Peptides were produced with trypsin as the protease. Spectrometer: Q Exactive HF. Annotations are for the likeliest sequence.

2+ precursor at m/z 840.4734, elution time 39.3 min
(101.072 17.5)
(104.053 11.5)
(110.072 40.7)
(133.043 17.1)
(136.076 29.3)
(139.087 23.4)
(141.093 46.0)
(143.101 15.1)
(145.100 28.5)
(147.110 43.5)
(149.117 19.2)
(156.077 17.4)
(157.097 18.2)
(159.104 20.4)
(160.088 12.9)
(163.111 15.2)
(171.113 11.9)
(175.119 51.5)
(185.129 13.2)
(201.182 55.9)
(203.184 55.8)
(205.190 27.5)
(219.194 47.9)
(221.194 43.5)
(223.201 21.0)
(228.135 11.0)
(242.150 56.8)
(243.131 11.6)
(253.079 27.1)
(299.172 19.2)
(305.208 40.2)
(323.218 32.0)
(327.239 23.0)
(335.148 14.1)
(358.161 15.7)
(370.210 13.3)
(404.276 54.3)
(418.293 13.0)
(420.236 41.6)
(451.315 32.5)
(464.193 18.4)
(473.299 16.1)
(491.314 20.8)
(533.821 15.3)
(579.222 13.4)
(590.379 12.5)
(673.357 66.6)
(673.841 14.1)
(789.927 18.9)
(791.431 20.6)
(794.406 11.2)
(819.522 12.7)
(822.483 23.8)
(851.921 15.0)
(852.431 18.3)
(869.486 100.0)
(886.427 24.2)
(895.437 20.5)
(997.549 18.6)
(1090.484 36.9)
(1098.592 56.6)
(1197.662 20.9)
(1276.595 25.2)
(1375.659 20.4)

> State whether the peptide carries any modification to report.
No, none to report.

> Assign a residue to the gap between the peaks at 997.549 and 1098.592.
The interval measures 101.043 and matches threonine (T), residue mass 101.048.

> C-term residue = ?
Residue: arginine (R).

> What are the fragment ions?
175.12 = y1; 673.36 = y7; 869.49 = y9; 997.55 = y10; 1098.59 = y11; 1197.66 = y12; 185.13 = b2; 242.15 = b3; 228.14 = int IGG; 299.17 = int GLQ; 370.21 = int AGLQ; 101.07 = imm(Q)

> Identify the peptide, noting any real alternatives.
#1 LAGLQVTQPVPSSIGGR (99%)

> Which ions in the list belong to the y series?
y1, y7, y9, y10, y11 and y12.

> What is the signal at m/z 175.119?
Identity of m/z 175.119: y1 - the last residue (R), charge 1+.

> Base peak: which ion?
The identity of the m/z 869.486 peak is y9: the last 9 residues (PVPSSIGGR), charge 1+.